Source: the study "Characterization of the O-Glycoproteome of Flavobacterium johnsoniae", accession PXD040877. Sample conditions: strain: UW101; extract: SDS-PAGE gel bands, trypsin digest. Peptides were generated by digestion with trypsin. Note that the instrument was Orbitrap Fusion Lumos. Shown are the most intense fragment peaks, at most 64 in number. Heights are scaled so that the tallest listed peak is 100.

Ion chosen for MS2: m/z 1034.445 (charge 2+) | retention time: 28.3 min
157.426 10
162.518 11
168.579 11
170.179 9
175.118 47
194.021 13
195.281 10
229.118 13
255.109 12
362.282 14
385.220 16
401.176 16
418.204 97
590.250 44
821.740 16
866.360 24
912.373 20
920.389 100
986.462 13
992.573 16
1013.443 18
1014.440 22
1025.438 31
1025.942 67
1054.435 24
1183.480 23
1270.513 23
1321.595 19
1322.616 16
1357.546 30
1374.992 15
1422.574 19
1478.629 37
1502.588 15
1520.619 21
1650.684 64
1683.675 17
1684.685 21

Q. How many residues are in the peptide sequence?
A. A total of 17 residues.

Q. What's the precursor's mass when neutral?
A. Subtract 1.00728 from the m/z and multiply the result by 2: 2066.875 Da.

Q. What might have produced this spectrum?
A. IDRYYSSESTFEGDNER
Confidence: 99%

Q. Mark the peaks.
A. 175.118 [y1]; 229.118 [b2]; 385.220 [b3]; 401.176 [y3-NH3]; 418.204 [y3]; 590.250 [y5]; 866.360 [y7]; 920.389 [y15^2]; 1014.440 [b8]; 1025.438 [precursor-H2O^2]; 1025.942 [precursor-H2O^2+i]; 1054.435 [y9]; 1183.480 [y10]; 1270.513 [y11]; 1357.546 [y12]; 1478.629 [b12]; 1502.588 [y13-H2O]; 1520.619 [y13]; 1650.684 [b14]; 1683.675 [y14]; 1684.685 [y14+i]

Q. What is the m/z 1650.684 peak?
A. The peak at m/z 1650.684 is assigned to b14, which represents the first 14 residues (IDRYYSSESTFEGD), charge 1+.

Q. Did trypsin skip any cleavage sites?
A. 1 left uncut: after R3.